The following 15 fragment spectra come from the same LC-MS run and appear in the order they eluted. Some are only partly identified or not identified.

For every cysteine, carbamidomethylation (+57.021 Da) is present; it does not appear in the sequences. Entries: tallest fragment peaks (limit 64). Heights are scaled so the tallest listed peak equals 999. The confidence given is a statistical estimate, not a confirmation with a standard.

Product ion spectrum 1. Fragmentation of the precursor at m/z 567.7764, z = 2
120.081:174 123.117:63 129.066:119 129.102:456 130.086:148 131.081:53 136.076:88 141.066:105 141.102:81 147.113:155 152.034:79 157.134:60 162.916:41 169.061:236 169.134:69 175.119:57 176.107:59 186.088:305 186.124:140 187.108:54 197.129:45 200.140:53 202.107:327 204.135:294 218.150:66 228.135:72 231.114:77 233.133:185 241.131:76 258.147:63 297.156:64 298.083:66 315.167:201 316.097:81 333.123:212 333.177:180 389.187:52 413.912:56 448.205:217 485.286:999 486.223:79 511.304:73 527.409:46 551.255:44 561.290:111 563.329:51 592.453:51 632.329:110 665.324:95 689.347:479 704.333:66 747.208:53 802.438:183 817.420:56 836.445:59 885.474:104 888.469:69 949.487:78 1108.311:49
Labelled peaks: 147.11 y1 | 204.14 y2 | 333.18 y3 | 448.21 y4 | 561.29 y5 | 632.33 y6 | 689.35 y7 | 802.44 y8 | 186.09 b2 | 333.12 b3 | 129.10 y1-H2O | 130.09 y1-NH3 | 186.12 y2-H2O | 187.11 y2-NH3 | 315.17 y3-H2O | 885.47 y9-CH4SO | 169.06 b2-NH3 | 316.10 b3-NH3 | 389.19 internal QM(ox)I
Match: GQM(ox)IGAIDEGK
Reliability: firm
PTMs: oxidation on M3 | Formula: C46H79N13O18S | Calculated monoisotopic mass: 1133.5387 Da | Order not fixed by the main ion series: G1-Q2

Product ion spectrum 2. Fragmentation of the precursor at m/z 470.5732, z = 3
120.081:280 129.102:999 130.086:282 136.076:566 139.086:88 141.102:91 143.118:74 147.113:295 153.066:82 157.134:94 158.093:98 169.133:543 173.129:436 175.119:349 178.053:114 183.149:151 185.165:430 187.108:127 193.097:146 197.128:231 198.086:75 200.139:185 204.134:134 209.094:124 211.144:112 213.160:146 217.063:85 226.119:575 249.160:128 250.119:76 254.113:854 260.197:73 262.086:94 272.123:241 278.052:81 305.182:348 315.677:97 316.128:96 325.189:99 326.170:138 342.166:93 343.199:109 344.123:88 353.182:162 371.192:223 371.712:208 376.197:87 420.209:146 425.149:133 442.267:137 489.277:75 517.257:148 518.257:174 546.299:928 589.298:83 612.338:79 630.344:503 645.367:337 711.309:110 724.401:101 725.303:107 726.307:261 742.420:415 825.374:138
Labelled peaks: 147.11 y1 | 204.13 y2 | 305.18 y3 | 420.21 y4 | 630.34 y6 | 315.68 y6++ | 262.09 b2 | 425.15 b3 | 129.10 y1-H2O | 130.09 y1-NH3 | 187.11 y2-NH3 | 612.34 y6-H2O | 198.09 b2-CH4SO | 136.08 immonium Y
Match: M(ox)NYLNKPLDTGK
Reliability: firm
PTMs: oxidation on M1 | Formula: C61H100N16O20S | Calculated monoisotopic mass: 1408.7021 Da | Order not fixed by the main ion series: M1-N2, L4-K6, P7-L8

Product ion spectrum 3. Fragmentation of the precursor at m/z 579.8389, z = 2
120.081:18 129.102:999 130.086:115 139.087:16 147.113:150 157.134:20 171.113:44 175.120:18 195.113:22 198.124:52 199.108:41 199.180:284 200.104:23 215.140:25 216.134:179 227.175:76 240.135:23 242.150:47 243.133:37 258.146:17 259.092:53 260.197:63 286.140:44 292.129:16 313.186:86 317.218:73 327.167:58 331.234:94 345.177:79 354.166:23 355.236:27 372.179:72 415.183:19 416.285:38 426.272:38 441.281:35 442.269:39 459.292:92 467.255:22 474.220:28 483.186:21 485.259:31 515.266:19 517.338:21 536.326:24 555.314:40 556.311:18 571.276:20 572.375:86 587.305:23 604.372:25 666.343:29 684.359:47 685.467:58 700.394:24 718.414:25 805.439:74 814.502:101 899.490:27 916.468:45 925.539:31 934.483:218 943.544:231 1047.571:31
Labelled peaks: 147.11 y1 | 260.20 y2 | 331.23 y3 | 459.29 y4 | 572.38 y5 | 685.47 y6 | 814.50 y7 | 943.54 y8 | 536.33 y9++ | 216.13 b2 | 345.18 b3 | 474.22 b4 | 587.31 b5 | 700.39 b6 | 899.49 b8 | 129.10 y1-H2O | 130.09 y1-NH3 | 441.28 y4-H2O | 442.27 y4-NH3 | 925.54 y8-H2O | 198.12 b2-H2O | 199.11 b2-NH3 | 327.17 b3-H2O | 313.19 internal IQA | 354.17 internal EEI-H2O | 355.24 internal IIQ | 372.18 internal EEI | 426.27 internal IIQA | 485.26 internal EEII
Match: SKEEIIQAIK
Reliability: firm
PTMs: none | Formula: C51H91N13O17 | Calculated monoisotopic mass: 1157.6656 Da | Order not fixed by the main ion series: none

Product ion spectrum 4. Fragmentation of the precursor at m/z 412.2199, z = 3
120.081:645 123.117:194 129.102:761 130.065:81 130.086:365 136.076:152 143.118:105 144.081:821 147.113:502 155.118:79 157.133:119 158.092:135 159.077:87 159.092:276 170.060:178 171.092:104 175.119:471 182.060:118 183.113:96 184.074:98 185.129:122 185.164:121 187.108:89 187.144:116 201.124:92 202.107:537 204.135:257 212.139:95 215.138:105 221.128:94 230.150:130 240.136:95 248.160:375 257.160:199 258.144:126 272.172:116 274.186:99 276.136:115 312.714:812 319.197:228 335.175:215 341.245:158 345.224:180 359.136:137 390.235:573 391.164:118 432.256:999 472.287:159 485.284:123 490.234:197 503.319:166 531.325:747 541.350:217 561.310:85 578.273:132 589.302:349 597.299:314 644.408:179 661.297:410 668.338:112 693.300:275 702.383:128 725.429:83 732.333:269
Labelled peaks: 147.11 y1 | 248.16 y2 | 319.20 y3 | 390.24 y4 | 503.32 y5 | 661.30 b5 | 732.33 b6 | 129.10 y1-H2O | 130.09 y1-NH3 | 230.15 y2-H2O | 187.11 y4-NH3++ | 597.30 b5-CH4SO | 668.34 b6-CH4SO
Match: M(ox)RIEDALAATK
Reliability: firm
PTMs: oxidation on M1 | Formula: C51H91N15O18S | Calculated monoisotopic mass: 1233.6387 Da | Order not fixed by the main ion series: M1-D5

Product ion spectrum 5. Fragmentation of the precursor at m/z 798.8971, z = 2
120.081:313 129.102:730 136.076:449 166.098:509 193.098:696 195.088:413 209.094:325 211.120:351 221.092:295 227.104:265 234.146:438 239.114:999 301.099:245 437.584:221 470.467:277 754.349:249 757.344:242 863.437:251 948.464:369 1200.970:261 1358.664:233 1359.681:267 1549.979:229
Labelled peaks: 234.15 y2 | 1358.66 y12 | 239.11 b2 | 129.10 y1-H2O | 211.12 a2
Match: HTPEIEENLNSVSK
Reliability: tentative

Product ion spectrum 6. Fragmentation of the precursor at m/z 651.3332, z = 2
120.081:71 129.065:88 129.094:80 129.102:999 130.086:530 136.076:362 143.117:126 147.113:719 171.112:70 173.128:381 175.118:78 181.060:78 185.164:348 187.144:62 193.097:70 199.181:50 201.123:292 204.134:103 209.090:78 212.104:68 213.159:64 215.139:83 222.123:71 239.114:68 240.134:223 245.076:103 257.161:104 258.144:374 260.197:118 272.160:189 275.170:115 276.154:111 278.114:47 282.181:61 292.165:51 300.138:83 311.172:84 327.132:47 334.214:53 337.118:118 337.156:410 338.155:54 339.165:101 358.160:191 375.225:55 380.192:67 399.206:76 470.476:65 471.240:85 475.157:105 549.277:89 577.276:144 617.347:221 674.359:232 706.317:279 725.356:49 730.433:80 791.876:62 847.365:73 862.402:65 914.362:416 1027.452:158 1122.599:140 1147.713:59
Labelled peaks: 147.11 y1 | 276.15 y2 | 375.23 y3 | 674.36 y6 | 209.09 b2 | 337.16 b3 | 725.36 b6 | 129.10 y1-H2O | 130.09 y1-NH3 | 258.14 y2-H2O | 300.14 internal PMA | 399.21 internal PMAV | 136.08 immonium Y
Match: (pyro)-QPQYKPMAVEK
Reliability: firm
PTMs: cyclisation to pyroglutamate on the N-terminus | Formula: C59H92N14O17S | Calculated monoisotopic mass: 1300.6486 Da | Order not fixed by the main ion series: Q1-P2, Y4-K5, M7-A8

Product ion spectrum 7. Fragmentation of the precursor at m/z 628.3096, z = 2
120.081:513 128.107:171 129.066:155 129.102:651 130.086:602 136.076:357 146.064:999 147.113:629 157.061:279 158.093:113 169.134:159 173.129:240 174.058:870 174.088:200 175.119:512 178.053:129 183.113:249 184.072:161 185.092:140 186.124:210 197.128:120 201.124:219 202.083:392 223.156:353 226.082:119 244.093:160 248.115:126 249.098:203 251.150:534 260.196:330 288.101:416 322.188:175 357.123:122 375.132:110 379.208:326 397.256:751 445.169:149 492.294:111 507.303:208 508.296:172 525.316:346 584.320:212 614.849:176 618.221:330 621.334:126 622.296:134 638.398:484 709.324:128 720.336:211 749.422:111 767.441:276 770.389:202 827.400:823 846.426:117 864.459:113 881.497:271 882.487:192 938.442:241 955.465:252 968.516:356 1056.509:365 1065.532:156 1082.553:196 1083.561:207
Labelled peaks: 147.11 y1 | 260.20 y2 | 397.26 y3 | 525.32 y4 | 638.40 y5 | 767.44 y6 | 968.52 y8 | 1082.55 y9 | 174.06 b1 | 288.10 b2 | 375.13 b3 | 618.22 b5 | 129.10 y1-H2O | 130.09 y1-NH3 | 507.30 y4-H2O | 864.46 y7-NH3 | 1065.53 y9-NH3 | 357.12 b3-H2O | 146.06 a1 | 174.09 internal NS-CO | 184.07 internal NS-H2O | 202.08 internal NS | 223.16 internal HI-CO | 226.08 internal NE-H2O | 244.09 internal NE | 251.15 internal HI | 379.21 internal IQH | 445.17 internal NSNE | 492.29 internal IQHI | 1083.56 y9 13C
Match: (ac)-MNSNEIQHIK
Reliability: firm
PTMs: acetylation on the N-terminus | Formula: C52H86N16O18S | Calculated monoisotopic mass: 1254.6027 Da | Order not fixed by the main ion series: none

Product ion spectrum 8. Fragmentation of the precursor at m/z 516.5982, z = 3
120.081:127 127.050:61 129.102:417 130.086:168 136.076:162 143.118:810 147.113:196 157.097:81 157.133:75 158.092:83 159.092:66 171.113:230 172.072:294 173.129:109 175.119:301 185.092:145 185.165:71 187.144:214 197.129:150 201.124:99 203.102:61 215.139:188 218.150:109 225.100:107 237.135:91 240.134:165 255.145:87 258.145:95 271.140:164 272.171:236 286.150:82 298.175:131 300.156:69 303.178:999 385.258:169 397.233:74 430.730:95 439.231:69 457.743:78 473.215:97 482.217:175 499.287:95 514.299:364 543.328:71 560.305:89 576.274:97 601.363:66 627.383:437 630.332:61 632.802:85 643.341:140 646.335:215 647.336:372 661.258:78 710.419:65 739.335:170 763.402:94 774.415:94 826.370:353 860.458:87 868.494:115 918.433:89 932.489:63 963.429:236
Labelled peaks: 175.12 y1 | 303.18 y2 | 576.27 y5 | 739.34 y6 | 826.37 y7 | 963.43 y8 | 482.22 y8++ | 632.80 y11++ | 171.11 b2 | 158.09 y1-NH3 | 286.15 y2-NH3 | 473.22 y8-H2O++ | 143.12 a2 | 439.23 internal TTVH | 136.08 immonium Y
Match: GLITTVHSYTGDQR
Reliability: firm
PTMs: none | Formula: C66H106N20O23 | Calculated monoisotopic mass: 1546.7740 Da | Order not fixed by the main ion series: G1-L2, T4-V6, T10-D12

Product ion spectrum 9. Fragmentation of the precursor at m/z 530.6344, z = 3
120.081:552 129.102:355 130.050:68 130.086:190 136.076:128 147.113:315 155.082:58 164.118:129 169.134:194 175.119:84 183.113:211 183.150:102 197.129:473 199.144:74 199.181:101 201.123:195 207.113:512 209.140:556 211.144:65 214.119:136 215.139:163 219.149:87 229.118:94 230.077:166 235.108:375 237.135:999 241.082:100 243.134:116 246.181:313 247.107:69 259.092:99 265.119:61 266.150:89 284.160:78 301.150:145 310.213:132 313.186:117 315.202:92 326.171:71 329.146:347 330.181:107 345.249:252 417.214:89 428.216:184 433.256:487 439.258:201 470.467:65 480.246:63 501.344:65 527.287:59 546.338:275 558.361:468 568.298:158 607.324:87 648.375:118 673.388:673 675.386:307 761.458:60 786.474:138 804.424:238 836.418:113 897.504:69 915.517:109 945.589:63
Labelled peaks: 147.11 y1 | 246.18 y2 | 345.25 y3 | 501.34 y5 | 558.36 y6 | 673.39 y7 | 786.47 y8 | 915.52 y9 | 237.14 b2 | 433.26 b4 | 546.34 b5 | 675.39 b6 | 804.42 b7 | 129.10 y1-H2O | 130.09 y1-NH3 | 897.50 y9-H2O | 209.14 a2 | 169.13 internal VP-CO | 197.13 internal VP | 199.14 internal VV | 201.12 internal ID-CO | 214.12 internal GGV | 215.14 internal IE-CO | 229.12 internal ID | 230.08 internal DGG | 241.08 internal EE-H2O | 243.13 internal IE | 259.09 internal EE | 310.21 internal PVI | 313.19 internal GGVV | 329.15 internal DGGV | 439.26 internal PVIE | 568.30 internal PVIEE
Match: HVPVIEEIDGGVVVK
Reliability: firm
PTMs: none | Formula: C72H120N18O22 | Calculated monoisotopic mass: 1588.8825 Da | Order not fixed by the main ion series: H1-V2, P3-V4, G11-V12

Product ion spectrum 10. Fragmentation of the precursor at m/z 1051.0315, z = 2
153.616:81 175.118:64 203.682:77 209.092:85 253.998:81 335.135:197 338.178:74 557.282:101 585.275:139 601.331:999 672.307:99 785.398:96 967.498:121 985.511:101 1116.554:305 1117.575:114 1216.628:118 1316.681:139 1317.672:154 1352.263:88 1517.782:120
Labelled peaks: 175.12 y1 | 601.33 y5 | 1116.55 y10 | 1316.68 y12 | 335.14 b3 | 585.28 b5 | 672.31 b6 | 785.40 b7 | 985.51 b9 | 967.50 b9-H2O | 557.28 a5
Match: GYNIHSLTVGITEDPEISR
Reliability: good
PTMs: none | Formula: C91H145N25O32 | Calculated monoisotopic mass: 2100.0487 Da | Order not fixed by the main ion series: G1-N3, I4-H5, T8-V9, G10-D14, P15-S18

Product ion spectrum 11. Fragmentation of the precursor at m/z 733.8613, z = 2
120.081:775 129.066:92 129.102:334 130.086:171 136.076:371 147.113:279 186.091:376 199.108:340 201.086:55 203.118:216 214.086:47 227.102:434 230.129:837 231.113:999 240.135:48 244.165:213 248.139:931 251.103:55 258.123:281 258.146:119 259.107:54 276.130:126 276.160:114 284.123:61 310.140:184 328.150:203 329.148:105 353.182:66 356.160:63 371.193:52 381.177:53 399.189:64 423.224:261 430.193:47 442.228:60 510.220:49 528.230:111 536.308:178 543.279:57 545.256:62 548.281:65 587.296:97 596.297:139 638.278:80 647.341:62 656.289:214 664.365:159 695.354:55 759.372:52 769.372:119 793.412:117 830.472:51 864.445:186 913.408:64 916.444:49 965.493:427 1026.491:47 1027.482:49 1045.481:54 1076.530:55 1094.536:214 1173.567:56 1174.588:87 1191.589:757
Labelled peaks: 147.11 y1 | 423.22 y3 | 536.31 y4 | 664.37 y5 | 793.41 y6 | 864.45 y7 | 965.49 y8 | 1094.54 y9 | 596.30 y10++ | 129.10 y1-H2O | 130.09 y1-NH3 | 258.15 y2-H2O | 647.34 y5-NH3 | 1076.53 y9-H2O | 587.30 y10-H2O++ | 258.12 b2-H2O | 259.11 b2-NH3 | 356.16 b3-NH3 | 913.41 b8-H2O | 1026.49 b9-H2O | 1027.48 b9-NH3 | 1173.57 b10-H2O | 248.14 a2 | 199.11 internal PE-CO | 201.09 internal AE | 227.10 internal PE | 310.14 internal PET-H2O | 328.15 internal PET | 329.15 internal AEQ | 353.18 internal EQL-H2O | 371.19 internal EQL | 399.19 internal PETA | 430.19 internal TAEQ | 442.23 internal AEQL | 528.23 internal PETAE | 656.29 internal PETAEQ | 120.08 immonium F
Match: QFPETAEQLFEK
Reliability: firm
PTMs: none | Formula: C67H99N15O22 | Calculated monoisotopic mass: 1465.7089 Da | Order not fixed by the main ion series: Q1-F2, F10-E11

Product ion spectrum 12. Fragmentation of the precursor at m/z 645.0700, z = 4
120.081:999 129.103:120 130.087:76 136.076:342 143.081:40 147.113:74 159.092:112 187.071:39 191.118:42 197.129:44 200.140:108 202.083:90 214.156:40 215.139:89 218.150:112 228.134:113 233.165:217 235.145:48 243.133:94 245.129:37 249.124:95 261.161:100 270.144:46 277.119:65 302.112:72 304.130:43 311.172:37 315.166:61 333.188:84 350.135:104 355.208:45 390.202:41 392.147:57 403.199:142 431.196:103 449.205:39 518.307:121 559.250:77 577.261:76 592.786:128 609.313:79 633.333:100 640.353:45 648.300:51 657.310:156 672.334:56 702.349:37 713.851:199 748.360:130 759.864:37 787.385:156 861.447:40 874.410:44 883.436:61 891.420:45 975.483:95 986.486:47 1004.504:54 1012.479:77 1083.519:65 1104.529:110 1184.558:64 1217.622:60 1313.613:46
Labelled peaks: 147.11 y1 | 218.15 y2 | 355.21 y3 | 640.35 y5 | 883.44 y7 | 1012.48 y8 | 1083.52 y9 | 1184.56 y10 | 592.79 y10++ | 1313.61 y11 | 657.31 y11++ | 713.85 y12++ | 787.39 y13++ | 187.07 b2 | 350.14 b3 | 449.21 b4 | 577.26 b5 | 891.42 b8 | 1004.50 b9 | 129.10 y1-H2O | 130.09 y1-NH3 | 200.14 y2-H2O | 648.30 y11-H2O++ | 431.20 b4-H2O | 559.25 b5-H2O | 672.33 b6-H2O | 986.49 b9-H2O | 202.08 internal SN | 215.14 internal LE-CO | 228.13 internal VQ | 233.17 internal IF-CO | 243.13 internal LE | 261.16 internal IF | 315.17 internal ISN | 390.20 internal FLE | 120.08 immonium F | 136.08 immonium Y
Match: EGYVQISNIFLETAENEREHAK
Reliability: firm
PTMs: none | Formula: C112H173N31O39 | Calculated monoisotopic mass: 2576.2507 Da | Order not fixed by the main ion series: E1-G2, I6-N8, N16-E17, R18-E19

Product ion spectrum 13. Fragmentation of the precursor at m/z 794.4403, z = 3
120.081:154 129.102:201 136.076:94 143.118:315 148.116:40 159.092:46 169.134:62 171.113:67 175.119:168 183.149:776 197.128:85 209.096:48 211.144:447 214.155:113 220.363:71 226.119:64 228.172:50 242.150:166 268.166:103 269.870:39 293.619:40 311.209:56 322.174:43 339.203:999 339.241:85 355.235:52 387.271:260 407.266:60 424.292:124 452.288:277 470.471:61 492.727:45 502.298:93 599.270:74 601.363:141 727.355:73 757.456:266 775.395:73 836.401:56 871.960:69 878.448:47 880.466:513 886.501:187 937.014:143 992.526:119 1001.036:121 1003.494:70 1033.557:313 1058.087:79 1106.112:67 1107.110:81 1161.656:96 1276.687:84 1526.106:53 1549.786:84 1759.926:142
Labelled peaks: 175.12 y1 | 387.27 y3 | 502.30 y4 | 601.36 y5 | 757.46 y7 | 886.50 y8 | 1033.56 y9 | 1161.66 y10 | 1276.69 y11 | 1549.79 y14 | 775.40 y14++ | 1759.93 y16 | 880.47 y16++ | 937.01 y17++ | 1001.04 y18++ | 1106.11 y20++ | 171.11 b2 | 268.17 b3 | 871.96 y16-NH3++ | 992.53 y18-NH3++ | 143.12 a2 | 169.13 internal VP-CO | 183.15 internal PL-CO | 197.13 internal VP | 211.14 internal PL | 214.16 internal LQ-CO | 242.15 internal LQ | 339.20 internal PLQ | 355.24 internal LQL | 452.29 internal PLQL | 599.27 internal PIGSED | 120.08 immonium F
Match: AVPLQLPIGSEDKFEGVVDLVR
Reliability: firm
PTMs: none | Formula: C108H177N27O33 | Calculated monoisotopic mass: 2380.3002 Da | Order not fixed by the main ion series: A1-V2, P7-I8, G9-E11, G16-V17, L20-V21

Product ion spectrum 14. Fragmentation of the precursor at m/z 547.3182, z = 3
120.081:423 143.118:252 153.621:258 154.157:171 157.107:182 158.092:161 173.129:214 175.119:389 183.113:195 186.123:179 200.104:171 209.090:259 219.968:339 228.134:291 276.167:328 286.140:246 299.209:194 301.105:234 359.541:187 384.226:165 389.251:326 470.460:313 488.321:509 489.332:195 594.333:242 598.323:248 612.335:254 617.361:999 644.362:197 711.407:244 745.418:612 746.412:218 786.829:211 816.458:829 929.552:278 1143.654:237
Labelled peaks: 175.12 y1 | 276.17 y2 | 389.25 y3 | 488.32 y4 | 617.36 y5 | 745.42 y6 | 816.46 y7 | 929.55 y8 | 1143.65 y10 | 228.13 b3 | 384.23 b5 | 612.34 b7 | 711.41 b8 | 157.11 y1-H2O | 158.09 y1-NH3 | 186.12 y3-H2O++ | 594.33 b7-H2O | 143.12 a2 | 200.10 internal AQ | 286.14 internal GID
Match: IGGVGIDVIAQEVLTR
Reliability: firm
PTMs: none | Formula: C72H126N20O23 | Calculated monoisotopic mass: 1638.9305 Da | Order not fixed by the main ion series: I1-G3, V4-G5

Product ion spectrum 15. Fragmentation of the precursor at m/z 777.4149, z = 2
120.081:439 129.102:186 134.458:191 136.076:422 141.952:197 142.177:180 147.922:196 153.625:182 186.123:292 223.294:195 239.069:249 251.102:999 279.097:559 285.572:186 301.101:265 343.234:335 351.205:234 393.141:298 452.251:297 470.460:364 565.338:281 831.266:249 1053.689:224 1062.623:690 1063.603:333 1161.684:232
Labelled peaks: 351.21 y3 | 452.25 y4 | 565.34 y5 | 1062.62 y10 | 1161.68 y11 | 279.10 b2 | 393.14 b3 | 129.10 y1-H2O | 251.10 a2 | 120.08 immonium F | 136.08 immonium Y
Match: DYNVGLIDVLTGFK
Reliability: good
PTMs: none | Formula: C72H112N16O22 | Calculated monoisotopic mass: 1552.8137 Da | Order not fixed by the main ion series: D1-Y2, G5-V9, G12-K14

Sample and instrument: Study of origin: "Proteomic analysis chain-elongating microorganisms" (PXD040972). Experimental condition: organism: Clostridium kluyveri-dominated enrichment culture; material: cell pellet; medium: mineral medium. Protein digestion was performed with trypsin. How were the spectra acquired? On Q Exactive, using HCD.